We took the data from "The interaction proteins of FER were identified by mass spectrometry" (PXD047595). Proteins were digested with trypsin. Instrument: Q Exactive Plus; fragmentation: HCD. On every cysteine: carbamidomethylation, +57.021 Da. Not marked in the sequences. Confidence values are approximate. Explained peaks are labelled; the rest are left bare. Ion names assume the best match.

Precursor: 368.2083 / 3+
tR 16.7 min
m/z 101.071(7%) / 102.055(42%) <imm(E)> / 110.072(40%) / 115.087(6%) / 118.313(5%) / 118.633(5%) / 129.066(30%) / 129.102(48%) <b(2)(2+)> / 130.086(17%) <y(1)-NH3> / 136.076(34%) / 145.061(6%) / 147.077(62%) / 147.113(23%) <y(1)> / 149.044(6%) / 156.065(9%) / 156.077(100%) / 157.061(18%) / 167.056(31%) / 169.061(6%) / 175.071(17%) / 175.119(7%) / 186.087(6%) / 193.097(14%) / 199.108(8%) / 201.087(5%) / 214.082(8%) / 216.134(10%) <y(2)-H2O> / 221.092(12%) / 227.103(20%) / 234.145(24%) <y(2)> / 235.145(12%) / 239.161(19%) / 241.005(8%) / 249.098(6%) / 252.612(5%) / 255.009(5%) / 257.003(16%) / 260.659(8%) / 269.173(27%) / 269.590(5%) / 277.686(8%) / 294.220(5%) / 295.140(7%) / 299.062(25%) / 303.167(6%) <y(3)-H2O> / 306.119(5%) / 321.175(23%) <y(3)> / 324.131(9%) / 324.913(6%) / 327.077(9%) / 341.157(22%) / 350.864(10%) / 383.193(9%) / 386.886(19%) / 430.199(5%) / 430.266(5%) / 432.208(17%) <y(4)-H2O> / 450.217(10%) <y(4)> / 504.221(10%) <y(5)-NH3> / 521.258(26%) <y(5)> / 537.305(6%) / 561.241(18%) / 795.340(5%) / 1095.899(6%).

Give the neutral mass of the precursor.
From (m/z − 1.00728) × 3 we get 1101.603 Da.

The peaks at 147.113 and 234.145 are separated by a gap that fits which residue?
Gap 87.032: serine (S), residue mass 87.032.

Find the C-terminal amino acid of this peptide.
Residue: lysine (K).

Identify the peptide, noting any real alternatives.
KKPEVAESSK
Assignment confidence: secure
Alternative assignments: none close

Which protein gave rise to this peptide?
Calnexin homolog 1 (CNX1, P29402), residues 498 to 507; it is shared, with other genes numbering 2.

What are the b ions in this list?
b2.

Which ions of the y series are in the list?
y1, y2, y3, y4 and y5.

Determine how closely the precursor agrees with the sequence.
Calculated m/z 368.2083 implies an error of +0.1 ppm.